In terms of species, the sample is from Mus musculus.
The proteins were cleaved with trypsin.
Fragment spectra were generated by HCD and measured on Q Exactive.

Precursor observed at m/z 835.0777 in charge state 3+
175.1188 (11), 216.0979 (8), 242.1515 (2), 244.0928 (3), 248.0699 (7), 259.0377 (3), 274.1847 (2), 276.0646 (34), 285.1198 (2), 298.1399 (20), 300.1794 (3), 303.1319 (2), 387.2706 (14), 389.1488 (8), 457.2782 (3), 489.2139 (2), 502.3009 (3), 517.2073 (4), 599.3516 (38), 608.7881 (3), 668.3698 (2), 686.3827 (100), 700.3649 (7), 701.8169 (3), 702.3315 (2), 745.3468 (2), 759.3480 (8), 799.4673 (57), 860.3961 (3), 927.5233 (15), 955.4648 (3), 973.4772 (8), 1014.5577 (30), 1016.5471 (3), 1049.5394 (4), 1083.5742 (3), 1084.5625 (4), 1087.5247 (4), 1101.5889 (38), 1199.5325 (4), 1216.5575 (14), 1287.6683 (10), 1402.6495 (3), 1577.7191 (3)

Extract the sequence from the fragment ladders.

The 3+ precursor at m/z 835.0777 corresponds to a neutral mass of 2502.211 Da.

Reading from the C-terminal end, the y series starts at water plus a proton (19.018):
y1 175.1188: +156.1010 = R
y2 274.1847: +99.0659 = V
y3 387.2706: +113.0859 = L/I
y4 502.3009: +115.0303 = D
y5 599.3516: +97.0507 = P
y6 686.3827: +87.0311 = S
y7 799.4673: +113.0846 = L/I
y8 927.5233: +128.0560 = Q
y9 1014.5577: +87.0344 = S
y10 1101.5889: +87.0312 = S
y11 1287.6683: +186.0794 = W
Whole peptide (MH+) minus the last y ion: 1215.55 = an unread stretch

b series (read from the N-terminus; start 1.007, a proton):
b2 276.0646: +275.0573 = a gap that fits C(+57.02) + D (order open)
b3 389.1488: +113.0842 = L/I
b4 517.2073: +128.0585 = Q
b? 759.3480: +242.1407 = a gap that fits E + L/I, or K + N (order open)
b? 860.3961: +101.0481 = T
b? 973.4772: +113.0811 = L/I
b? 1087.5247: +114.0475 = N
b? 1216.5575: +129.0328 = E
b? 1402.6495: +186.0920 = W

These steps get as far as <275.0573>LQ<242.1407>TLNEWSSQLSPDLVR, leaving the gaps open. L is written for L/I.

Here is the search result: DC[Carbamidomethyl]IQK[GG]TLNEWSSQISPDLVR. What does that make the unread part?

275.0573 = DC[Carbamidomethyl] (calculated 275.058)
242.1407 = K[GG] (calculated 242.138)
Calculated mass 2502.217 Da; observed 2502.211 Da.

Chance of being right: 0.99
Fragment assignments: 175.1188 [y1] | 216.0979 [internal SQ] | 242.1515 [internal IQ] | 244.0928 [internal NE] | 248.0699 [a2] | 274.1847 [y2] | 276.0646 [b2] | 285.1198 [internal SSQ-H2O] | 300.1794 [y5++] | 303.1319 [internal SSQ] | 387.2706 [y3] | 389.1488 [b3] | 457.2782 [internal K[GG]TL] | 489.2139 [a4] | 502.3009 [y4] | 517.2073 [b4] | 599.3516 [y5] | 608.7881 [b9++] | 668.3698 [y6-H2O] | 686.3827 [y6] | 701.8169 [b10++] | 745.3468 [b11++] | 759.3480 [b5] | 799.4673 [y7] | 860.3961 [b6] | 927.5233 [y8] | 955.4648 [b7-H2O] | 973.4772 [b7] | 1014.5577 [y9] | 1049.5394 [y17-NH3++] | 1083.5742 [y10-H2O] | 1084.5625 [y10-NH3] | 1087.5247 [b8] | 1101.5889 [y10] | 1199.5325 [b9-NH3] | 1216.5575 [b9] | 1287.6683 [y11] | 1402.6495 [b10]